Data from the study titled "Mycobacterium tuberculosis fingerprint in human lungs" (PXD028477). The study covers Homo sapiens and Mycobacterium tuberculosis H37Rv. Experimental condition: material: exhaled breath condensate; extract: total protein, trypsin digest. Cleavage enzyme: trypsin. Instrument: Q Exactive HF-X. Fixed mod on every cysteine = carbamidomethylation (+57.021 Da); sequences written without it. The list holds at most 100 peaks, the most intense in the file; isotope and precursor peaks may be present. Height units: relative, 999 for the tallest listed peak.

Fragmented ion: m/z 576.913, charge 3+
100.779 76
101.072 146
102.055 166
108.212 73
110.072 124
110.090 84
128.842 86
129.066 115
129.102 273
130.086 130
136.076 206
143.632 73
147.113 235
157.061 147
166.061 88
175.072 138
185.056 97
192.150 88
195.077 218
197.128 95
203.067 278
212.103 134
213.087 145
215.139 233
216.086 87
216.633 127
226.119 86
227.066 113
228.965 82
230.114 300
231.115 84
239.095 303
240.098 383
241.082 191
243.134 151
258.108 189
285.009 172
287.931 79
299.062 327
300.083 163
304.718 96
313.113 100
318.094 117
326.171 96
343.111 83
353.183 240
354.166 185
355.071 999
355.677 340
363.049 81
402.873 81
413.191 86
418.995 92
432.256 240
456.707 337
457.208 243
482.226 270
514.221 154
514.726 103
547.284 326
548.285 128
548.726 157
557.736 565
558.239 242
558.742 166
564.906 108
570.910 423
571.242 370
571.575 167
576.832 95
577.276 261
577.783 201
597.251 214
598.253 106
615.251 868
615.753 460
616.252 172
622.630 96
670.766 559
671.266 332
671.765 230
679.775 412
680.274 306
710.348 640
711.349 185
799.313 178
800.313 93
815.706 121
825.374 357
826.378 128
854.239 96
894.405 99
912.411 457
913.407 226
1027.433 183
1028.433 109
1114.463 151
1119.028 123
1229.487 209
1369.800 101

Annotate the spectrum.
147.113 y1+ +K, 432.256 y3+ +RE, 216.633 y3++, 547.284 y4+ +D, 710.348 y5+ +Y, 355.677 y5++, 825.374 y6+ +D, 413.191 y6++, 912.411 y7+ +S, 456.707 y7++, 1027.433 y8+ +D, 514.221 y8++, 1114.463 y9+ +S, 557.736 y9++, 1229.487 y10+ +N[Deamidated], 679.775 y11++ +E, 258.108 b2+ +QE, 129.102 y1-H2O+, 130.086 y1-NH3+, 548.726 y9-H2O++, 670.766 y11-H2O++, 240.098 b2-H2O+, 241.082 b2-NH3+, 353.183 b3-H2O+, 354.166 b3-NH3+, 482.226 b4-H2O+, 597.251 b5-H2O+, 799.313 b7-H2O+, 101.072 a1+, 230.114 a2+, 570.910 prec-H2O+++, 175.072 internal N[Deamidated]S-CO, 185.056 internal N[Deamidated]S-H2O, 203.067 internal N[Deamidated]S, 215.139 internal EI-CO, 243.134 internal EI, 300.083 internal N[Deamidated]SD-H2O, 318.094 internal N[Deamidated]SD, 102.055 imm. E, 136.076 imm. Y, 231.115 a2+ isotope, 457.208 y7++ isotope, 514.726 y8++ isotope, 548.285 y4+ isotope, 558.239 y9++ isotope, 558.742 y9++ 2nd isotope, 571.242 prec-H2O+++ isotope, 571.575 prec-H2O+++ 2nd isotope, 598.253 b5-H2O+ isotope, 671.266 y11-H2O++ isotope, 671.765 y11-H2O++ 2nd isotope, 680.274 y11++ isotope, 711.349 y5+ isotope, 800.313 b7-H2O+ isotope, 826.378 y6+ isotope, 913.407 y7+ isotope, 1028.433 y8+ isotope

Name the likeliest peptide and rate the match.
1. QEIEN[Deamidated]SDSDYDREK: confident

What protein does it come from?
Chaperonin GroEL 2 (groEL2, P9WPE7, Mycobacterium tuberculosis), residues 349 to 362.